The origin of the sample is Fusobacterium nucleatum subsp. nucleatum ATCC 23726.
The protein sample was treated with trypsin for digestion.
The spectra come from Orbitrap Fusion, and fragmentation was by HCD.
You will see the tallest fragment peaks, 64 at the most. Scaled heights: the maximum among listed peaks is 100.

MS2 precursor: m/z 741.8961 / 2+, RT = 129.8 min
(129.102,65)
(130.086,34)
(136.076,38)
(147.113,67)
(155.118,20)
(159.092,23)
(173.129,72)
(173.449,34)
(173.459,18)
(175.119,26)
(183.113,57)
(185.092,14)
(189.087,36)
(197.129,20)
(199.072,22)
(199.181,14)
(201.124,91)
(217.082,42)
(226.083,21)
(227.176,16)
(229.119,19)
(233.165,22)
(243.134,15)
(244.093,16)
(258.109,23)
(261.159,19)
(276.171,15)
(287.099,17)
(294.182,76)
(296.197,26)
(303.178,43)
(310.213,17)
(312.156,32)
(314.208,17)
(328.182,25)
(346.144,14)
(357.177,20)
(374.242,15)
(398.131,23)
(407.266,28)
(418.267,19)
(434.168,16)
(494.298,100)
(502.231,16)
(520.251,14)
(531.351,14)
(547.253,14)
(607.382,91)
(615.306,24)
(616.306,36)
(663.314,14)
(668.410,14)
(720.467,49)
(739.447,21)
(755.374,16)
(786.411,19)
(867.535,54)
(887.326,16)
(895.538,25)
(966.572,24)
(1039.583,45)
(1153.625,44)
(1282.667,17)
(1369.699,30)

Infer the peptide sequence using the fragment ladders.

From precursor m/z 741.8961 and charge 2+, the neutral mass comes to 1481.778 Da.

From the C-terminus, the y series, with water plus one proton (19.018) as its origin:
y1 147.113: +128.095 = K
y2 294.182: +147.069 = F
y3 407.266: +113.084 = L/I
y4 494.298: +87.032 = S
y5 607.382: +113.084 = L/I
y6 720.467: +113.085 = L/I
y7 867.535: +147.068 = F
y9 1039.583: +172.048 = perhaps D + G (order unknown)
y10 1153.625: +114.042 = N
y11 1282.667: +129.042 = E
y12 1369.699: +87.032 = S
Whole peptide (MH+) minus the last y ion: 113.09 = L/I

Result: LSEN<172.048>FLLSLFK, incomplete where a mass is shown. Leu and Ile weigh the same, so both are written L.

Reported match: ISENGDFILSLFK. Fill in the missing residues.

GD accounts for the 172.048 gap (calc. 172.048).
Its calculated mass is 1481.777 Da, and the precursor gives 1481.778.

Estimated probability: 99%
Peaks accounted for: 129.10 (y_1-H2O), 130.09 (y_1-NH3), 147.11 (y_1), 173.13 (a_2), 183.11 (b_2-H2O), 189.09 (internal-SE-CO), 199.07 (internal-SE-H2O), 199.18 (internal-IL-CO), 201.12 (b_2), 217.08 (internal-SE), 226.08 (internal-EN-H2O), 227.18 (internal-IL), 233.17 (internal-FI-CO), 244.09 (internal-EN), 261.16 (internal-FI), 276.17 (y_2-H2O), 287.10 (internal-NGD), 294.18 (y_2), 296.20 (internal-ILS-H2O), 312.16 (b_3-H2O), 314.21 (internal-ILS), 374.24 (internal-FIL), 407.27 (y_3), 434.17 (internal-NGDF), 494.30 (y_4), 607.38 (y_5), 720.47 (y_6), 867.54 (y_7), 1039.58 (y_9), 1153.63 (y_10), 1282.67 (y_11), 1369.70 (y_12)